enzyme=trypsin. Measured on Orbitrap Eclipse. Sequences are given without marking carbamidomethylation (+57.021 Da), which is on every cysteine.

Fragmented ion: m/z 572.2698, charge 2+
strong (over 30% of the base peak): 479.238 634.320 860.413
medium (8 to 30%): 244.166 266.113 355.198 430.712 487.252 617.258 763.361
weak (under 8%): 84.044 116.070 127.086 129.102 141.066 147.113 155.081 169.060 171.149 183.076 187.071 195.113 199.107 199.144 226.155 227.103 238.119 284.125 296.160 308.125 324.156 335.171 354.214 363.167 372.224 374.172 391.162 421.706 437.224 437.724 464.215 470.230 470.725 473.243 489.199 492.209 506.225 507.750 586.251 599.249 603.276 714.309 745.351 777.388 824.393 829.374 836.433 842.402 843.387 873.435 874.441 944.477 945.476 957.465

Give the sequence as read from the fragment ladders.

Converting the precursor at m/z 572.2698 (2+) to neutral mass gives 1142.525 Da.

y-ion ladder, read starting at the C-terminus, from H2O plus a proton (19.018):
y1 147.113: +128.095 = K
y2 244.166: +97.053 = P
y3 372.224: +128.058 = Q
y4 487.252: +115.028 = D
y5 634.320: +147.068 = F
y6 763.361: +129.041 = E
y7 860.413: +97.052 = P
y8 957.465: +97.052 = P
What is left from the last y ion to MH+: 186.07 = a gap (could be W, or A + D, or E + G, in either order)

b ions read from the N-terminal end; the starting point is a proton (1.007):
b? 187.071: +186.064 = a gap (could be W, or A + D, or E + G, in either order)
b? 284.125: +97.054 = P

Putting the steps together: [186.064]PPEFDQPK. This is not a full sequence.

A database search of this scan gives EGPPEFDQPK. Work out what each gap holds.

The gap of 186.064 is EG, calculated 186.064.
Whole peptide: calculated 1142.524 Da, measured 1142.525.

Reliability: 99%
Ions assigned:
| m/z | ion |
|---|---|
| 84.044 | imm E-H2O |
| 127.086 | int. GP-CO |
| 129.102 | y1-H2O |
| 147.113 | y1 |
| 155.081 | int. GP |
| 169.060 | b2-H2O |
| 187.071 | b2 |
| 195.113 | int. PP |
| 199.107 | int. PE-CO |
| 226.155 | y2-H2O |
| 227.103 | int. PE |
| 244.166 | y2 |
| 266.113 | b3-H2O |
| 284.125 | b3 |
| 324.156 | int. PPE |
| 354.214 | y3-H2O |
| 355.198 | y3-NH3 |
| 363.167 | b4-H2O |
| 372.224 | y3 |
| 374.172 | int. PEF |
| 391.162 | int. FDQ |
| 421.706 | y7-H2O²⁺ |
| 430.712 | y7²⁺ |
| 470.230 | y4-NH3 |
| 470.725 | y8-NH3²⁺ |
| 479.238 | y8²⁺ |
| 487.252 | y4 |
| 489.199 | int. PEFD |
| 492.209 | b5-H2O |
| 507.750 | y9²⁺ |
| 586.251 | int. PPEFD |
| 617.258 | int. PEFDQ |
| 634.320 | y5 |
| 714.309 | int. PPEFDQ |
| 745.351 | y6-H2O |
| 763.361 | y6 |
| 842.402 | y7-H2O |
| 843.387 | y7-NH3 |
| 860.413 | y7 |
| 957.465 | y8 |